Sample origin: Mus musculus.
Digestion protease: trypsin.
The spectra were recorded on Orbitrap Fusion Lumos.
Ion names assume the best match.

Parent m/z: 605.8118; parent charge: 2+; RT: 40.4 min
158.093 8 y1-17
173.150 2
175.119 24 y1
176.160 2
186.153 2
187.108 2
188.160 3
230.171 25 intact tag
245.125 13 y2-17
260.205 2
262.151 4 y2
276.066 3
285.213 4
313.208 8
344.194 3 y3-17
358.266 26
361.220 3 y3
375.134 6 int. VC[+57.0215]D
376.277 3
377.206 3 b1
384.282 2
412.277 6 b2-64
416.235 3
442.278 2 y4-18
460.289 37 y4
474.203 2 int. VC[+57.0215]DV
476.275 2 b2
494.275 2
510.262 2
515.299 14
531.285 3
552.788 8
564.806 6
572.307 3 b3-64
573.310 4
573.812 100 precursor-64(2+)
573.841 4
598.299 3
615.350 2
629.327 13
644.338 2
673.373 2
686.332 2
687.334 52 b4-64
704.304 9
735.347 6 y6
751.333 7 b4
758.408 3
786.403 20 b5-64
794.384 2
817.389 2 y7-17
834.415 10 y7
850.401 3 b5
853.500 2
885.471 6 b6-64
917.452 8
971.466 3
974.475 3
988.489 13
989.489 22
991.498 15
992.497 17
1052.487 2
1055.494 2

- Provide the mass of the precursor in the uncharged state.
  First m/z − 1.00728, then × 2: 1209.609 Da.

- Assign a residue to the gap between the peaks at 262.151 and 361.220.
  The difference is 99.069, which corresponds to valine (V), residue mass 99.068.

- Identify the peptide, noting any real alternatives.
  1) [+229.1629]-M[+15.9949]VC[+57.0215]DVVSR	confident

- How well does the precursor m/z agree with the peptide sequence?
  theoretical_mz=605.8097; error=+3.4 ppm.

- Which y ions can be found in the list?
  y1, y2, y3, y4, y6 and y7.

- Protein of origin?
  Guanine nucleotide-binding protein G(o) subunit alpha (Gnao1, P18872), residues 106 to 113.

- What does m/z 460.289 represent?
  The signal at m/z 460.289 corresponds to y4, namely the last 4 residues (VVSR), charge 1+.